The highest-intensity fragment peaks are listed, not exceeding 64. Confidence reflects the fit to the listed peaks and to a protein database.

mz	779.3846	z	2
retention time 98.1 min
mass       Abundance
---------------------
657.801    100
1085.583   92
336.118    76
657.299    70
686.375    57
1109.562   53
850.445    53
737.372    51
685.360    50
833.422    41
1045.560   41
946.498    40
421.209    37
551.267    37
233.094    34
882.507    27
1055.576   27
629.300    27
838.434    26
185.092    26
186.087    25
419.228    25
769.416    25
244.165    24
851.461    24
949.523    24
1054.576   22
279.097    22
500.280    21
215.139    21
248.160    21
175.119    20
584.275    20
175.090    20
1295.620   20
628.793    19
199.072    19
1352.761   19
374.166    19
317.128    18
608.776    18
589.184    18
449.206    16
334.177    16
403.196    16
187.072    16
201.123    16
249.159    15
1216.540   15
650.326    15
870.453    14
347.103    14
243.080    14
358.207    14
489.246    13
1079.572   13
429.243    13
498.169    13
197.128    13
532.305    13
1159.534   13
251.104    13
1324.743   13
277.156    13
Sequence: YDGIYIM(ox)SVAANPK
Match probability: 99%
Molecular formula: C70H108N16O22S | Calculated monoisotopic mass: 1556.7545 Da | Precursor error: +0.1 ppm | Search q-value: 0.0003 | Protein: Cytochrome c (cyc, O66458) | Position in protein: 78-91 | Taxon: Aquifex aeolicus | Observed mass: 1556.755 Da
Peaks accounted for: [(336.118, "b(3)"), (686.375, "y(7)"), (1109.562, "y(10)"), (833.422, "y(8)"), (1045.560, "y(10)-CH4SO"), (946.498, "y(9)"), (421.209, "a(4)"), (882.507, "y(9)-CH4SO"), (769.416, "y(8)-CH4SO"), (244.165, "y(2)"), (279.097, "b(2)"), (500.280, "y(5)"), (449.206, "b(4)"), (334.177, "int(GIY)"), (358.207, "y(3)"), (429.243, "y(4)"), (251.104, "a(2)")]

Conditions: Species: Aquifex aeolicus. The sample: strain: VF5; material: cells; medium: SME mineral medium with thiosulfate under H2/CO2; time: late exponential phase; extract: total protein extract (5% SDS), S-Trap digestion. Enzyme: trypsin. The measurements used Q Exactive as the mass spectrometer and HCD for fragmentation.